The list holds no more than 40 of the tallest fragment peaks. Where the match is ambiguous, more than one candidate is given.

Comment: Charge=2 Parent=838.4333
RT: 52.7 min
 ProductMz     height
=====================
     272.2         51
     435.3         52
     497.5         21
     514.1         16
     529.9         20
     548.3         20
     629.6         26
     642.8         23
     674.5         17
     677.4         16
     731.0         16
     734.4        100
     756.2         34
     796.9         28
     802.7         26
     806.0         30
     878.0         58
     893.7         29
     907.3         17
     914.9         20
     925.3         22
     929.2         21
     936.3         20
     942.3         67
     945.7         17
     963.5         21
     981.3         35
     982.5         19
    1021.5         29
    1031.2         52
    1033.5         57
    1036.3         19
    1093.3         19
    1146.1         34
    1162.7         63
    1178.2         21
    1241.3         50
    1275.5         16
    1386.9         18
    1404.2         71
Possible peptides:
- [+57.0215]-TGQGLEWIGEIYPR, leaning, 70%
Precursor neutral mass: 1674.852 Da
Peak identities: 734.4 [y6]; 942.3 [b8]; 1162.7 [y9]; 1033.5 [y8]; 435.3 [y3]; 272.2 [y2]; 629.6 [y10-H2O^2]; 548.3 [y4]; 1386.9 [b12-H2O]; 731.0 [y12^2]; 677.4 [y5]; 1275.5 [y10]; 514.1 [b5]

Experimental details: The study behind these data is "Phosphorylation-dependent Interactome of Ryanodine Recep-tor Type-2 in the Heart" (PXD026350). Sample origin: Mus musculus. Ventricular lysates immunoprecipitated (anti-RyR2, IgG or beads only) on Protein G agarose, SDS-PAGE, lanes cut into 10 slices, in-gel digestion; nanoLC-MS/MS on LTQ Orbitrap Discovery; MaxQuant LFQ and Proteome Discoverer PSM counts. Experimental condition: material: heart ventricle lysate. The protease here was trypsin. MS instrument: LTQ Orbitrap Discovery | fragmentation: CID. The fragment scans are low resolution (about ±0.5 m/z).